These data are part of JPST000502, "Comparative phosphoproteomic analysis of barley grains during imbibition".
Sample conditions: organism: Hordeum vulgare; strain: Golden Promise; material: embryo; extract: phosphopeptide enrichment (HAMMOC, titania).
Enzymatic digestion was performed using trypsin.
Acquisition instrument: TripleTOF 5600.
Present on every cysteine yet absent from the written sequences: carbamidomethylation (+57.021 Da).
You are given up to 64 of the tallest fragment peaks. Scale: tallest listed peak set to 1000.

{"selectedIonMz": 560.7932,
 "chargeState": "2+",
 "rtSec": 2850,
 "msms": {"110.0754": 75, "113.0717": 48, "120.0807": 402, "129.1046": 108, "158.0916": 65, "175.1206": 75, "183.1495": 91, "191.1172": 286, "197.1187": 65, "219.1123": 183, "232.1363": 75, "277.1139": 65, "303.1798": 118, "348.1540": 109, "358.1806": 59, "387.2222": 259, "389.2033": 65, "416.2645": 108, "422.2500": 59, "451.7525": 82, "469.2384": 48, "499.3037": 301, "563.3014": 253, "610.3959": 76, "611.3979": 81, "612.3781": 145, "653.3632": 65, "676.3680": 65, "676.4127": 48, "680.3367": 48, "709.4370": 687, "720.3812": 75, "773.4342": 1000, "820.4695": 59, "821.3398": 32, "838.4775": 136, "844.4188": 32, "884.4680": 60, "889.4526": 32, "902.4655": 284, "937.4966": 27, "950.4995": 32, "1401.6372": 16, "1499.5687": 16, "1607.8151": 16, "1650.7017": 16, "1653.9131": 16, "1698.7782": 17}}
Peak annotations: 175.1206 y_1; 232.1363 y_2; 303.1798 y_3; 416.2645 y_4; 563.3014 y_5; 676.3680 y_6; 773.4342 y_7; 387.2222 y_7²⁺; 902.4655 y_8; 219.1123 b_2; 348.1540 b_3; 889.4526 b_8; 158.0916 y_1-NH3; 499.3037 y_5-CH4SO; 709.4370 y_7-CH4SO; 838.4775 y_8-CH4SO; 884.4680 y_8-H2O; 191.1172 a_2; 358.1806 internal-PIM(ox); 120.0807 Imm-F
Peptide call: AFEPIM(ox)LAGR (near certain)
Elemental formula: C50H81N13O14S | Error: -2.5 ppm | Bond coverage: 8 of 9 | Neutral mass: 1119.572 Da